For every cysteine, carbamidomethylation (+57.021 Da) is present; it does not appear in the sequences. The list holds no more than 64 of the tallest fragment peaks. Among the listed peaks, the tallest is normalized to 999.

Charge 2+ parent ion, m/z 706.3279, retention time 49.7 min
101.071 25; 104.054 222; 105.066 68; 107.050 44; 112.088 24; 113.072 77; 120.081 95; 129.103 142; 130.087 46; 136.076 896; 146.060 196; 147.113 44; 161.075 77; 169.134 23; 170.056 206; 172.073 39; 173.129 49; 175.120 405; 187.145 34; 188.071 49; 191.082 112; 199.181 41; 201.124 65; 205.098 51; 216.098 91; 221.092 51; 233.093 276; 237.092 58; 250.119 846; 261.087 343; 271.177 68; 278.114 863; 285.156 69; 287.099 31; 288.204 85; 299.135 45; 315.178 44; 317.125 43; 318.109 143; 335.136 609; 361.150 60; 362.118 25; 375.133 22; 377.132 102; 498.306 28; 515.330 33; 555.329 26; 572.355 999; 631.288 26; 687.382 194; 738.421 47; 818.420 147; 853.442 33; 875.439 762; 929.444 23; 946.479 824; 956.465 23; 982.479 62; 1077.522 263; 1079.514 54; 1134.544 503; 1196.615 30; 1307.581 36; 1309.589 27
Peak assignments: 104.05 = imm M, 112.09 = imm R-NH3, 136.08 = imm Y, 172.07 = internal GN, 175.12 = y1, 221.09 = internal YG, 250.12 = a2, 261.09 = b2-NH3, 271.18 = y2-NH3, 278.11 = b2, 285.16 = internal GNL, 287.10 = internal DGN, 288.20 = y2, 317.13 = b3-H2O, 318.11 = b3-NH3, 335.14 = b3, 375.13 = internal AGMD, 498.31 = y4-NH3, 515.33 = y4, 555.33 = y5-NH3, 572.36 = y5, 687.38 = y6, 818.42 = y7, 875.44 = y8, 946.48 = y9, 1077.52 = y10, 1134.54 = y11
Ranked matches:
1. NYGMAGMDGNLIR (prob. 99%)
Modifications: none; Formula: C58H94N18O19S2; Monoisotopic mass: 1410.6384 Da; Matched intensity: 77%; Bond coverage: 10 of 12; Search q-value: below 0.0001; Observed mass: 1410.641 Da; Order taken from the database: N1-Y2, N10-L11

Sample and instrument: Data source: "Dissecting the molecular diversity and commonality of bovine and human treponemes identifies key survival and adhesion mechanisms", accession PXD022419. Conditions of this sample: material: cell pellet. Peptides were generated by digestion with trypsin. Data were collected on Q Exactive.